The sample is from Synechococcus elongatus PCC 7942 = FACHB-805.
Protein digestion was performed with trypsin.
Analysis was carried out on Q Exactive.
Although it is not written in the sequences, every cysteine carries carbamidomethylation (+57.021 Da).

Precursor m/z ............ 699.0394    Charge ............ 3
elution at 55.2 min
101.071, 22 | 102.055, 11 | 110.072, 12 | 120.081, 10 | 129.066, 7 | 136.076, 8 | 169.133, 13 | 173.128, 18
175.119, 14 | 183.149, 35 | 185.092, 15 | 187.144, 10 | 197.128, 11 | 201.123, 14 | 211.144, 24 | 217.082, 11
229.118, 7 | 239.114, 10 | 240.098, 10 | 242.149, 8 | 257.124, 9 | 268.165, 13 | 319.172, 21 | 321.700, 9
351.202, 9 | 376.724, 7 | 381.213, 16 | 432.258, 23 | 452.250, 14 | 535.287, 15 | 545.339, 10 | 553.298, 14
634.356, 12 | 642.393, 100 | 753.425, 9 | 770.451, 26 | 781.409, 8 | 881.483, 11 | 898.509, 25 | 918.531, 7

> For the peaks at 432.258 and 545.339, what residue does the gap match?
The residue mass of leucine or isoleucine (L/I) is 113.084, which matches the gap of 113.081.

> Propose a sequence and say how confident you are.
PSPVATVETDSLQQPILGSR (99%)

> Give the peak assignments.
175.119 y1; 319.172 y3; 432.258 y4; 545.339 y5; 642.393 y6; 321.700 y6^2; 770.451 y7; 898.509 y8; 185.092 b2; 381.213 b4; 452.250 b5; 553.298 b6; 781.409 b8; 753.425 y7-NH3; 376.724 y7-H2O^2; 881.483 y8-NH3; 535.287 b6-H2O; 634.356 b7-H2O; 169.133 internal PV-CO; 173.128 internal TV-CO; 183.149 internal PI-CO; 197.128 internal PV; 201.123 internal TV; 211.144 internal PI; 217.082 internal TD; 229.118 internal VE; 242.149 internal LQ; 257.124 internal QQ; 268.165 internal PVA; 101.071 Imm-Q; 102.055 Imm-E

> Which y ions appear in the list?
y1, y3, y4, y5, y6, y7 and y8.